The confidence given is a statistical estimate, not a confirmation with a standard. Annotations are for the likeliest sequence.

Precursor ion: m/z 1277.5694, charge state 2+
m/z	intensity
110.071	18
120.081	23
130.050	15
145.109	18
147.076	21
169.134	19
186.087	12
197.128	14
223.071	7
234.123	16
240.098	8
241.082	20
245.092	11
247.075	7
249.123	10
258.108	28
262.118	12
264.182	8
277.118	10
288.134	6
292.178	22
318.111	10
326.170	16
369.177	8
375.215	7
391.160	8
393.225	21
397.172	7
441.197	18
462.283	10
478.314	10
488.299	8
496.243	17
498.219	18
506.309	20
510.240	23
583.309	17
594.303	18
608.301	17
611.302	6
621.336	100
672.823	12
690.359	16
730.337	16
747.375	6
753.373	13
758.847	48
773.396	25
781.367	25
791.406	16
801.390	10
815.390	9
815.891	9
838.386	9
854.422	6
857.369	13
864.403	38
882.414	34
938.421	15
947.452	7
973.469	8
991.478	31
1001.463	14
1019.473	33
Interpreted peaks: 147.076 y1 +Q | 292.178 b1 +(itraq4)-F | 393.225 b2 +T | 506.309 b3 +L | 621.336 b4 +D | 781.367 b5 +C(cam) | 882.414 b6 +T | 1019.473 b7 +H | 672.823 b10++ +PVE | 730.337 b11++ +D | 758.847 b12++ +G | 815.390 b13++ +I | 938.421 b15++ +MD | 130.050 y1-NH3 | 258.108 y2-H2O | 375.215 b2-H2O | 488.299 b3-H2O | 864.403 b6-H2O | 1001.463 b7-H2O | 264.182 a1 | 478.314 a3 | 753.373 a5 | 854.422 a6 | 991.478 a7 | 169.134 int(PV-CO) | 186.087 int(AN) | 197.128 int(PV) | 234.123 int(NF-CO) | 247.075 int(MD) | 249.123 int(FE-CO) | 262.118 int(NF) | 277.118 int(FE) | 318.111 int(MDA) | 326.170 int(PVE) | 391.160 int(NFE) | 441.197 int(PVED) | 498.219 int(PVEDG) | 611.302 int(PVEDGI) | 110.071 H immonium | 120.081 F immonium | 145.109 cleaved tag | 815.891 b13++ isotope
Suggested sequence: (itraq4)-FTLDC(cam)THPVEDGIMDAANFEQ - confident, 99%
Calculated mass: 2553.1274 Da; Mass error: -1.2 ppm; Cleavages seen: 13 of 20; Organism: Mus musculus; Measured neutral mass: 2553.124 Da

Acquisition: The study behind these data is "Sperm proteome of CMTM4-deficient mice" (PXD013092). The sample comes from Mus musculus. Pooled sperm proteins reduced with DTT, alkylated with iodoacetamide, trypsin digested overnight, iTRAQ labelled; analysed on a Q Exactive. Experimental condition: material: sperm; itraq mix: Cmtm4 knockout and wild type. Digestion protease: trypsin. Spectrometer: Q Exactive.